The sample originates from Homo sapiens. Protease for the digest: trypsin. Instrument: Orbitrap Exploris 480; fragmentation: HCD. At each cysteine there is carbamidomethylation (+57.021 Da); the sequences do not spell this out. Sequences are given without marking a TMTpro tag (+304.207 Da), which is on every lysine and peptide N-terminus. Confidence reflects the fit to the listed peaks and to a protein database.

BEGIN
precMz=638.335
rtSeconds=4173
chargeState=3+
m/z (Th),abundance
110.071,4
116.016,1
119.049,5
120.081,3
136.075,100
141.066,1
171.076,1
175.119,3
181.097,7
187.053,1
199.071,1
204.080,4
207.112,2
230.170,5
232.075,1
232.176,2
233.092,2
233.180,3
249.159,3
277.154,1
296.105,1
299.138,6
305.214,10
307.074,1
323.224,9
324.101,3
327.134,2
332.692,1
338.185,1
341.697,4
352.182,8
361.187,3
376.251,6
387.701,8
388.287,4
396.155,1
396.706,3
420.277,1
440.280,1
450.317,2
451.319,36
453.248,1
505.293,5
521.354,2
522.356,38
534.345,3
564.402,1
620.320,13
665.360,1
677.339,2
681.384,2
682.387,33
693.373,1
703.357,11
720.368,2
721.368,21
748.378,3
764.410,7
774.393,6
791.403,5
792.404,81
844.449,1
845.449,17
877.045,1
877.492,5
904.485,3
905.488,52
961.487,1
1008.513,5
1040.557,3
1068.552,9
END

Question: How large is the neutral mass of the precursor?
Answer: Neutral mass = 3 × (m/z − 1.00728) = 1911.983 Da.

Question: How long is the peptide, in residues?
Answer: It contains 11 residues.

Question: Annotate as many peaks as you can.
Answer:
y1: 451.319
y2: 522.356
y3: 682.387
y3^2: 341.697
y4: 845.449
y5: 1008.513
b1: 376.251
b2: 505.293
b3: 620.320
b4: 721.368
b5: 792.404
b6: 905.488
b7: 1068.552
y3-NH3: 665.360
b4-H2O: 703.357
b5-H2O: 774.393
a4: 693.373
a5: 764.410
a6: 877.492
a7: 1040.557
int(CA-CO): 204.080
int(CA): 232.075
int(LY-CO): 249.159
int(LY): 277.154
int(YC-CO): 296.105
int(YY-CO): 299.138
int(YC): 324.101
int(YY): 327.134
imm(Y): 136.075
whole tag: 305.214

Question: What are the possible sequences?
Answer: AEDTALYYCAK (99%)

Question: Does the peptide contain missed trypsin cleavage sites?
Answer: Zero.